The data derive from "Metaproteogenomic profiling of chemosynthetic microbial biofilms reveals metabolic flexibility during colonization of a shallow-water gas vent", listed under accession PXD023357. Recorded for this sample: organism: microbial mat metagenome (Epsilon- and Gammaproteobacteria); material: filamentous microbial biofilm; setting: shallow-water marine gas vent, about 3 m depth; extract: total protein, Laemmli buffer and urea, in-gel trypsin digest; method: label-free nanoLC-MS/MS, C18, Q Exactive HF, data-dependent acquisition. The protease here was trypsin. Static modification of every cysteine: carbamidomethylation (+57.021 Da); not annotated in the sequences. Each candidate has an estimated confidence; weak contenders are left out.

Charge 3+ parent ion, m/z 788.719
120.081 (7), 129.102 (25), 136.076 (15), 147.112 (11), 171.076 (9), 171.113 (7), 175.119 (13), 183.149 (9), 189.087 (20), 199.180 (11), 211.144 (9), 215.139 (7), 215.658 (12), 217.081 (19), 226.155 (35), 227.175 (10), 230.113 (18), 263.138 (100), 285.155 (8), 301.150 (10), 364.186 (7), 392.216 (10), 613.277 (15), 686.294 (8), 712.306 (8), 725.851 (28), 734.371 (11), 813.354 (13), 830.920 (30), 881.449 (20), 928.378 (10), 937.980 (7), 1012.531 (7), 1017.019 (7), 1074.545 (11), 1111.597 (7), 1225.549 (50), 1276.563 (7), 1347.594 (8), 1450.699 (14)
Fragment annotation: 120.081 = immonium F, 175.119 = y1, 183.149 = int(PL-CO), 189.087 = a2, 211.144 = int(PL), 215.139 = int(TL), 217.081 = b2, 226.155 = int(PK), 613.277 = y11++, 686.294 = b7-H2O, 712.306 = y6, 725.851 = y13++, 813.354 = y7, 830.920 = y15++, 881.449 = y16++, 928.378 = y8, 937.980 = y17++, 1017.019 = y19++, 1225.549 = y11, 1450.699 = y13
Likeliest peptide: SEDGTLTPLPKPSIDTGM(ox)GFER [85%]
Modified residues: oxidation on M18
Molecular formula: C101H162N26O37S
Intensity explained: 52%
Backbone bonds with an ion: 11 of 21
Order taken from the database: S1-E2, G4-T5, P8-L9, P10-K11, P12-I14, G17-E21